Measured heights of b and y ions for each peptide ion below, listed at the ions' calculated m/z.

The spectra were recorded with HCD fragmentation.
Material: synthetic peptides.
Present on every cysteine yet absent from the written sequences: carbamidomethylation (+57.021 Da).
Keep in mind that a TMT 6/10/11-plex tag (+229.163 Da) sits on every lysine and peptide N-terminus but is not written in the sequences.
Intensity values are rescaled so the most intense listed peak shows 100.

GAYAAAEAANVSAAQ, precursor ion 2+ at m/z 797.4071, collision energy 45
* '147.076': 30 = y1
* '218.114': 12 = y2
* '287.192': 8 = b1
* '358.229': 19 = b2
* '521.292': 35 = b3
* '592.329': 71 = b4
* '663.366': 100 = b5
* '734.403': 60 = b6
* '863.446': 40 = b7
* '934.483': 15 = b8
* '1005.520': 4 = b9
* '1119.563': 2 = b10

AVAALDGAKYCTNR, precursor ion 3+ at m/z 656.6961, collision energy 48
* '145.085': 4 = y2^2+
* '175.119': 46 = y1
* '289.162': 12 = y2
* '301.207': 100 = b1
* '390.210': 9 = y3
* '400.276': 56 = b2
* '471.313': 61 = b3
* '542.350': 44 = b4
* '550.240': 7 = y4
* '599.814': 6 = y8^2+
* '628.392': 3 = b9^2+
* '655.434': 7 = b5
* '713.304': 6 = y5
* '770.461': 9 = b6
* '827.482': 6 = b7
* '898.520': 3 = b8
* '1198.620': 3 = y8

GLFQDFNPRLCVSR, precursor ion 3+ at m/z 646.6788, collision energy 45
* '175.119': 70 = y1
* '262.151': 18 = y2
* '287.192': 44 = b1
* '361.219': 12 = y3
* '400.276': 100 = b2
* '444.248': 18 = y7^2+
* '501.269': 4 = y8^2+
* '521.250': 23 = y4
* '547.344': 58 = b3
* '574.803': 30 = y9^2+
* '632.317': 2 = y10^2+
* '634.334': 39 = y5
* '652.851': 4 = b9^2+
* '675.403': 23 = b4
* '696.346': 5 = y11^2+
* '769.880': 4 = y12^2+
* '789.408': 7 = b11^2+
* '790.435': 88 = y6
* '887.488': 2 = y7
* '937.498': 5 = b6
* '1051.541': 11 = b7

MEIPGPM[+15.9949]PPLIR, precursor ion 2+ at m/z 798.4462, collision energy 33
* '175.119': 24 = y1
* '288.203': 2 = y2
* '361.211': 21 = b1
* '420.244': 1 = y7^2+
* '490.253': 95 = b2
* '497.281': 6 = y9^2+
* '498.340': 1 = y4
* '553.823': 1 = y10^2+
* '595.393': 14 = y5
* '603.337': 100 = b3
* '700.390': 4 = b4
* '757.412': 13 = b5
* '839.481': 3 = y7
* '854.464': 2 = b6
* '896.502': 4 = y8
* '993.555': 47 = y9
* '1001.500': 11 = b7
* '1106.639': 8 = y10
* '1235.682': 4 = y11
* '1421.773': 3 = b11

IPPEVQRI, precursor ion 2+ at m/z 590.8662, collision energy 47
* '132.102': 3 = y1
* '288.203': 9 = y2
* '343.254': 100 = b1
* '371.216': 4 = y6^2+
* '416.262': 7 = y3
* '419.743': 1 = y7^2+
* '440.307': 4 = b2
* '515.330': 23 = y4
* '644.373': 7 = y5
* '666.402': 26 = b4
* '741.425': 21 = y6
* '765.471': 4 = b5
* '838.478': 46 = y7

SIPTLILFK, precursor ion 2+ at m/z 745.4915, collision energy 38
* '317.202': 100 = b1
* '376.276': 48 = y1
* '430.286': 97 = b2
* '523.344': 46 = y2
* '628.387': 14 = b4
* '636.428': 51 = y3
* '741.471': 30 = b5
* '749.512': 24 = y4
* '854.555': 26 = b6
* '862.596': 9 = y5
* '963.644': 7 = y6
* '967.639': 13 = b7
* '1060.697': 81 = y7
* '1114.707': 6 = b8
* '1173.781': 6 = y8

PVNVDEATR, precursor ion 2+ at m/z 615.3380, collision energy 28
* '175.119': 28 = y1
* '347.204': 29 = y3
* '426.291': 11 = b2
* '476.246': 100 = y4
* '540.334': 7 = b3
* '591.273': 5 = y5
* '639.403': 8 = b4
* '690.342': 3 = y6
* '754.430': 83 = b5
* '804.385': 8 = y7
* '883.472': 22 = b6
* '903.453': 3 = y8
* '954.509': 11 = b7
* '1055.557': 11 = b8